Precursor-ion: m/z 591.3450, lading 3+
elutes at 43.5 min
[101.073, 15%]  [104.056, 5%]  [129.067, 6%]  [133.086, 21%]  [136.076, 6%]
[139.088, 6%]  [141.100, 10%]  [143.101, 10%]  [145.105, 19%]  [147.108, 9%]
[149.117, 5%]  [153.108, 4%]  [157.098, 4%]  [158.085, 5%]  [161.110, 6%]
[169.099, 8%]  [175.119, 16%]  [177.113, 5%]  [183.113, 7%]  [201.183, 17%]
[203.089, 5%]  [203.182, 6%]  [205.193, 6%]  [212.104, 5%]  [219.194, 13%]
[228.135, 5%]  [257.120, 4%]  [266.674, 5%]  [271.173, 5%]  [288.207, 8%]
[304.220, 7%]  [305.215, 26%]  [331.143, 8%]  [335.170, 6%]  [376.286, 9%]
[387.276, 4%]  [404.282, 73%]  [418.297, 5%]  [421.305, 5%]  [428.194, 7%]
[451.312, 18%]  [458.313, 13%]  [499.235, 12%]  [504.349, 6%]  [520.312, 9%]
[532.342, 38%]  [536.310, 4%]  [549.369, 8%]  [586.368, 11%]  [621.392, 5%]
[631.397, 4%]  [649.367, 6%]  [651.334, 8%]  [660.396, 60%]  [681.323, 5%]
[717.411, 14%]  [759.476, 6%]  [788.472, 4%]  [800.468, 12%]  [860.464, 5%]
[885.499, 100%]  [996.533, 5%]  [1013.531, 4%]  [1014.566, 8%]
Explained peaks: 101.073 immonium Q | 169.099 int. PA | 175.119 y1 | 228.135 int. QV | 271.173 y2-17 | 288.207 y2 | 305.215 whole tag | 331.143 int. AMQ | 376.286 a1 | 387.276 y3 | 404.282 b1 | 458.313 y4 | 499.235 int. PAMQA | 504.349 a2 | 532.342 b2 | 586.368 y5 | 660.396 b3 | 717.411 y6 | 759.476 b4 | 885.499 y8 | 996.533 y9-17
Assignment: (+304.21)-VQQVQPAMQAVIR, confident, 99%
Mods: an iTRAQ 8-plex tag on the N-terminus
Monoisotopic mass: 1771.0081 Da
Error: +2.8 ppm
Backbone bonds with an ion: 11 of 12
Protein: Protein Niban 2 (NIBAN2, Q96TA1)
Taxon: Homo sapiens
Neutral mass: 1771.013 Da
Order taken from the database: P6-A7

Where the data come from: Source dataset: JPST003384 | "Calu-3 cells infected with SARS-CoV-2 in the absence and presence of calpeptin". The sample comes from Homo sapiens. Conditions of this sample: strain: Calu-3; material: cells. The proteins underwent trypsin digestion. The mass spectrometer was TripleTOF 5600.